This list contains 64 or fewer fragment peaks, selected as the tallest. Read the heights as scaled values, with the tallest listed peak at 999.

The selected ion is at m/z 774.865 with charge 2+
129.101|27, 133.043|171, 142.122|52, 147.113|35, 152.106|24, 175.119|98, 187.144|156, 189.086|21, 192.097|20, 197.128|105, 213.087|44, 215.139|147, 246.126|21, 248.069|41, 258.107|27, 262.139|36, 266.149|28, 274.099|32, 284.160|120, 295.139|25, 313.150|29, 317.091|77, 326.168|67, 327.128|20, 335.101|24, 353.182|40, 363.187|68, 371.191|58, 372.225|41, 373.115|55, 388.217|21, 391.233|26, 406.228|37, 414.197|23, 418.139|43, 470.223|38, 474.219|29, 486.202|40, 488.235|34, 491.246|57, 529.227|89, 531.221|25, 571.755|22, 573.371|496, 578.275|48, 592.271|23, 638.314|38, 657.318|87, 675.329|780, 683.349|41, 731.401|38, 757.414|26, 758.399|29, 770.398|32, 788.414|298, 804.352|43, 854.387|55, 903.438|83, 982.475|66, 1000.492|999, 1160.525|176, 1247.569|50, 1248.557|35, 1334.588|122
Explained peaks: {"147.113": "y1", "262.139": "y2", "363.187": "y3", "491.246": "y4", "578.275": "y5", "675.329": "y6", "788.414": "y7", "903.438": "y8", "1000.492": "y9", "1160.525": "y10", "1334.588": "y12", "215.139": "b2", "129.101": "y1-H2O", "474.219": "y4-NH3", "657.318": "y6-H2O", "770.398": "y7-H2O", "982.475": "y9-H2O", "571.755": "y10-H2O++", "197.128": "b2-H2O", "284.160": "b3-H2O", "371.191": "b4-H2O", "531.221": "b5-H2O", "187.144": "a2", "189.086": "internal-TS", "213.087": "internal-PD", "248.069": "internal-SC[Carbamidomethyl]", "295.139": "internal-PSQ-H2O", "313.150": "internal-PSQ", "317.091": "internal-SSC[Carbamidomethyl]-H2O", "326.168": "internal-PDL", "335.101": "internal-SSC[Carbamidomethyl]", "373.115": "internal-C[Carbamidomethyl]PD", "414.197": "internal-PSQT", "486.202": "internal-C[Carbamidomethyl]PDL", "529.227": "internal-PSQTD", "638.314": "internal-PDLPSQ", "133.043": "imm C(cam)"}
Sequence: LTSSC[Carbamidomethyl]PDLPSQTDK
Probability: 0.99
Bond coverage: 11 of 13
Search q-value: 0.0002
Order not shown by the fragments: L1-T2

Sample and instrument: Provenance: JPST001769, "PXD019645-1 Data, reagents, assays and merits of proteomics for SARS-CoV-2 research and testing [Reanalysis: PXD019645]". The proteins had been digested by trypsin. Spectrometer: Orbitrap Fusion Lumos.